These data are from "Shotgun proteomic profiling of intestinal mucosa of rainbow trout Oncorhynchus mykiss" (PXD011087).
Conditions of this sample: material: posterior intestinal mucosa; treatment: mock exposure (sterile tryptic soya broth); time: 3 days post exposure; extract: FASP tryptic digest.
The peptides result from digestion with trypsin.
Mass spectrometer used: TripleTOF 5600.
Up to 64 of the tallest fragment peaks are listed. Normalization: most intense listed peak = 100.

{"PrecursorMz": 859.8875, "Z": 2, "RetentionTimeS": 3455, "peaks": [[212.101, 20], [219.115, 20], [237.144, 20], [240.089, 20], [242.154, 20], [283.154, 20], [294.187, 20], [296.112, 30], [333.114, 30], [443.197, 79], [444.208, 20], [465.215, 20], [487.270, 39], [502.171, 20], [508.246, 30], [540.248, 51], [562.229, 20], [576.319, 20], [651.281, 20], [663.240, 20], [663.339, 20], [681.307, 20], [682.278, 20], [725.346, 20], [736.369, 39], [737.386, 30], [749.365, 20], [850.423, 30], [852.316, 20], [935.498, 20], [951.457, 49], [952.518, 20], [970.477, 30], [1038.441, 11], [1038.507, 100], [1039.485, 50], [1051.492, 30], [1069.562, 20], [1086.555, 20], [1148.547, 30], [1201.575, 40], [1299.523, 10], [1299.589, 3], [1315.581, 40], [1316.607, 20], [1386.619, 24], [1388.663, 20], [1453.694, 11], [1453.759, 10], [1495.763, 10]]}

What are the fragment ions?
y2 +FK = 294.187, y4 +MD = 540.248, y6 +PV = 736.369, y7 +N = 850.423, y8 +T = 951.457, y9 +S = 1038.507, y10 +Y = 1201.575, y11 +N = 1315.581, y12 +A = 1386.619, b8-NH3 = 852.316, PVMD internal = 443.197

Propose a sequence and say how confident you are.
#1 NSMANYSTNPVMDFK (confidence 90%)

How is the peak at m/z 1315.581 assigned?
The m/z 1315.581 peak is y11, meaning the last 11 residues (NYSTNPVMDFK), charge 1+.

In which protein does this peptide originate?
Sulfotransferase (LOC110492458, A0A8C7T3K9), residues 233 to 247 (other genes whose proteins hold it: 1).

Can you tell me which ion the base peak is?
The ion y9 gives the peak at m/z 1038.507; it corresponds to the last 9 residues (STNPVMDFK), charge 1+.